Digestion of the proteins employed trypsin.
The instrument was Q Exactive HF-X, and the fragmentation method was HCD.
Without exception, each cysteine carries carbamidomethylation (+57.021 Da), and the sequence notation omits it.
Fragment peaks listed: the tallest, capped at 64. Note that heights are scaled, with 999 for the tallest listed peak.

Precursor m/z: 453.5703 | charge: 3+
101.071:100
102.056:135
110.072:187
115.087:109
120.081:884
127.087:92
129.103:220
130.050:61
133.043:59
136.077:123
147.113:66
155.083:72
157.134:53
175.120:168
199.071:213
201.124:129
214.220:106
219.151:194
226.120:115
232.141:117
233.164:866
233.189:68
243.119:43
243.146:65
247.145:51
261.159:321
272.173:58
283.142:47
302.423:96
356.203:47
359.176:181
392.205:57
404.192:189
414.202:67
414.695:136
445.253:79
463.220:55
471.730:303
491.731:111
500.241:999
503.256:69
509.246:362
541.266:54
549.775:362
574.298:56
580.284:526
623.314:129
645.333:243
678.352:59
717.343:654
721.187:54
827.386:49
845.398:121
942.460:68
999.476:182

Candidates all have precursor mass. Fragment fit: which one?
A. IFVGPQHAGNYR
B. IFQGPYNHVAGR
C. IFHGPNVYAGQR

A
Count of matched b and y ions: 13 for A, 5 for B and 4 for C.

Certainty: 0.99
Ions assigned: 500.241 -> y9(2+), 120.081 -> imm. F, 233.164 -> a2, 717.343 -> y6, 580.284 -> y5, 509.246 -> y4, 549.775 -> y10(2+), 261.159 -> b2, 471.730 -> y8(2+), 219.151 -> internal FV-28, 110.072 -> imm. H, 999.476 -> y9, 359.176 -> y6(2+), 175.120 -> y1, 414.695 -> y7-17(2+), 623.314 -> y11(2+), 136.077 -> imm. Y, 845.398 -> y7, 226.120 -> internal PQ, 491.731 -> y9-17(2+), 101.071 -> imm. Q, 127.087 -> internal GP-28, 155.083 -> internal GP, 942.460 -> y8, 243.146 -> b2-18, 463.220 -> y8-17(2+), 541.266 -> y10-17(2+), 247.145 -> internal FV, 283.142 -> internal GPQ